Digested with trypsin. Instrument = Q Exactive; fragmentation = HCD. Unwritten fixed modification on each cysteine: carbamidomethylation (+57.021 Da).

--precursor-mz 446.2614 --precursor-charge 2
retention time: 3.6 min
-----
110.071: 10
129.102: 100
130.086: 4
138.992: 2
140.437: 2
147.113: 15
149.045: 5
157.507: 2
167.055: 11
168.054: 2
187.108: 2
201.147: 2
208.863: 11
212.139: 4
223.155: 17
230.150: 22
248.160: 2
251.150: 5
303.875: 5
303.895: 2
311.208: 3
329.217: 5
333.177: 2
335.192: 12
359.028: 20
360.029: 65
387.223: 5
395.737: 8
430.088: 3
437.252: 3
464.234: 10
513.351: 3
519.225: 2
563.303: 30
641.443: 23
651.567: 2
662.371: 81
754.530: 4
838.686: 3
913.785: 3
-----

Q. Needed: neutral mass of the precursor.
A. That works out to 890.508 Da: (m/z − 1.00728) × 2.

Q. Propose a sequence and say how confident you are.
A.
1) TKVVESTK: 99%

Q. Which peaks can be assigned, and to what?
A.
129.102  y1-H2O
130.086  y1-NH3
147.113  y1
212.139  b2-H2O
230.150  b2
248.160  y2
311.208  b3-H2O
329.217  b3
335.192  y3
387.223  y7-NH3++
395.737  y7++
437.252  parent-H2O++
464.234  y4
563.303  y5
662.371  y6

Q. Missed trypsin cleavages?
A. The number of missed sites is 1: after K2.

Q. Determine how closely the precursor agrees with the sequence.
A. The m/z should be 446.2609 in theory, so the error is +1.1 ppm.

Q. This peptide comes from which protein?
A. Spectrin beta chain, erythrocytic (SPTB, P11277), residues 974 to 981.